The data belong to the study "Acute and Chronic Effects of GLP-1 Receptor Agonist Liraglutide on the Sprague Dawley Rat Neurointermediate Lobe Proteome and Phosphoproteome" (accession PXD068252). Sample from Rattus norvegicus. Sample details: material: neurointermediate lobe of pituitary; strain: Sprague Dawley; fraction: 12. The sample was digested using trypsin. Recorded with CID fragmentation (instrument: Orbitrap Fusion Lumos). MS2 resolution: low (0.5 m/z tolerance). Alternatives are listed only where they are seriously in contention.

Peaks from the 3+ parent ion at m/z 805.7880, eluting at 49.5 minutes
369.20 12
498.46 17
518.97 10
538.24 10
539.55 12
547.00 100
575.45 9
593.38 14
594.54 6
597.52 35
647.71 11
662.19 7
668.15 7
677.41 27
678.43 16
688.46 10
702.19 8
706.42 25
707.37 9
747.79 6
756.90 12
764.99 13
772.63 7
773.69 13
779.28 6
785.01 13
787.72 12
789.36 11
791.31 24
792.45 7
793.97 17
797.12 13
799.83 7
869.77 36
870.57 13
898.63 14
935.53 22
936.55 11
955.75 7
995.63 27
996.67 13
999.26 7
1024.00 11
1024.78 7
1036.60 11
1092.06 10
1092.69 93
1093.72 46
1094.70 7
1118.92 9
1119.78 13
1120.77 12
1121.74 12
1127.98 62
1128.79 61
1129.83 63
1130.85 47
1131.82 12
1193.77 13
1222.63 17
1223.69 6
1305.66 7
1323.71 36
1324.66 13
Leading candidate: (tmtpro)-NSSLTQTGETPPPK(tmtpro)PPR (99%)
Mods: a TMTpro tag on the N-terminus and a TMTpro tag on K14
Molecular formula: C93[13C]14H177N25[15N]4O33
Share of listed intensity explained: 50%
Bond coverage: 11 of 16
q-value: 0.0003
Protein: Intraflagellar transport 43 (Ift43, A0A8I5ZRK4)
Position in protein: 41-57
Species: Rattus norvegicus
Order not shown by the fragments: T5-Q6, G8-E9, P13-K14, P15-R17
Peak assignments:
369.20 12 y3+
498.46 17 y6++
518.97 10 b7++
538.24 10 ?
539.55 12 ?
547.00 100 y7++ or b8++
575.45 9 ?
593.38 14 b3+
594.54 6 b3+ M+1
597.52 35 y8++
647.71 11 ?
662.19 7 ?
668.15 7 ?
677.41 27 ?
678.43 16 ?
688.46 10 b4-H2O+
702.19 8 ?
706.42 25 b4+
707.37 9 b4+ M+1
747.79 6 ?
756.90 12 ?
764.99 13 ?
772.63 7 ?
773.69 13 ?
779.28 6 ?
785.01 13 ?
787.72 12 ?
789.36 11 b5-H2O+
791.31 24 ?
792.45 7 ?
793.97 17 ?
797.12 13 ?
799.83 7 precursor-H2O+++
869.77 36 ?
870.57 13 ?
898.63 14 y5+
935.53 22 b6+
936.55 11 b6+ M+1
955.75 7 y15++
995.63 27 y6+
996.67 13 y6+ M+1
999.26 7 y16++
1024.00 11 b14++
1024.78 7 ?
1036.60 11 b7+
1092.06 10 ?
1092.69 93 y7+
1093.72 46 y7+ M+1
1094.70 7 ?
1118.92 9 ?
1119.78 13 ?
1120.77 12 ?
1121.74 12 ?
1127.98 62 ?
1128.79 61 ?
1129.83 63 ?
1130.85 47 ?
1131.82 12 ?
1193.77 13 y8+
1222.63 17 b9+
1223.69 6 b9+ M+1
1305.66 7 b10-H2O+
1323.71 36 b10+
1324.66 13 b10+ M+1